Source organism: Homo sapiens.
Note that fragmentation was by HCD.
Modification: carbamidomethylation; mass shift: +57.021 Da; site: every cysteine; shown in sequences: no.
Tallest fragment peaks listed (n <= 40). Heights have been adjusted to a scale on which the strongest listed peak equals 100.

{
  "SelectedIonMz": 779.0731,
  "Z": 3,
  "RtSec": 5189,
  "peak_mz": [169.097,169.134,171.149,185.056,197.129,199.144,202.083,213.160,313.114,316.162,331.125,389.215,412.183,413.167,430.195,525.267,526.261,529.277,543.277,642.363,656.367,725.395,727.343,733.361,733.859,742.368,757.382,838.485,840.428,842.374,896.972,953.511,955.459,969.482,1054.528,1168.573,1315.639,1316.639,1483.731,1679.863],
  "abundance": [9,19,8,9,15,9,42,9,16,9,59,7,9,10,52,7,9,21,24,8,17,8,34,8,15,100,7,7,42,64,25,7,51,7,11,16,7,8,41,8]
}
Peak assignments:
mz,ion
389.215,y4
727.343,y8
842.374,y9 +N[+0.9840]
955.459,y10 +I
1054.528,y11 +V
1168.573,y12 +N
1315.639,y13 +F
1483.731,y15 +PA
742.368,y15^2+
1679.863,y17 +PV
840.428,y17^2+
896.972,y18^2+ +L
953.511,y19^2+ +I
202.083,b2 +NS
331.125,b3 +E
430.195,b4 +V
543.277,b5 +I
656.367,b6 +L
733.361,y15-H2O^2+
733.859,y15-NH3^2+
185.056,b2-NH3
313.114,b3-H2O
412.183,b4-H2O
413.167,b4-NH3
525.267,b5-H2O
169.097,PA internal
169.134,PV-CO internal
197.129,PV internal
213.160,VI internal
529.277,PAFNV internal
642.363,PAFNVI internal
1316.639,y13 isotope
Call: NSEVILPVPAFNVIN[+0.9840]GGSHAGNK (99%)
Modifications: deamidation on N15
Mass error: +0.3 ppm
Cleavages seen: 13 of 22
Protein match: Alpha-enolase (ENO1, P06733)
Location: 140-162